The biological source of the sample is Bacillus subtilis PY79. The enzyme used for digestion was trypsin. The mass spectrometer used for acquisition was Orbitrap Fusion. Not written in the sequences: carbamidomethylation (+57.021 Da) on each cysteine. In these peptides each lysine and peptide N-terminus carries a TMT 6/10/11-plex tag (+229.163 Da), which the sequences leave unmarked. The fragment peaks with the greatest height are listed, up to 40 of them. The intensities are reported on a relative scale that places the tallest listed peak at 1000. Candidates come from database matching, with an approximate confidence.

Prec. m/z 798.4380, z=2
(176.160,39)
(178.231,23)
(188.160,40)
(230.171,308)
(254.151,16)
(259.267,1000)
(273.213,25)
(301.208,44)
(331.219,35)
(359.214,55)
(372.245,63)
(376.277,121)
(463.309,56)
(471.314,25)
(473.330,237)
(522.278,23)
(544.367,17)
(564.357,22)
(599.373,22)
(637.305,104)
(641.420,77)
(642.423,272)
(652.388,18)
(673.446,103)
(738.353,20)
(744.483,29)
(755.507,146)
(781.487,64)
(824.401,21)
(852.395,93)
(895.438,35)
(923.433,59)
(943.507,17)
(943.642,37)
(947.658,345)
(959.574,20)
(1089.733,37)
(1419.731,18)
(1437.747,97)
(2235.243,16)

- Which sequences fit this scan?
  {"EYDTNAPISK": "99%"}

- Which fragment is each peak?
  230.171: cleaved tag
331.219: a1
359.214: b1
376.277: y1
463.309: y2
522.278: b2
637.305: b3
673.446: y4
738.353: b4
744.483: y5
824.401: a5
852.395: b5
895.438: a6
923.433: b6
959.574: y7

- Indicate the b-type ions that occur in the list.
  b1, b2, b3, b4, b5 and b6.

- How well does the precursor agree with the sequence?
  Theoretical m/z = 798.4377, thus error = +0.4 ppm.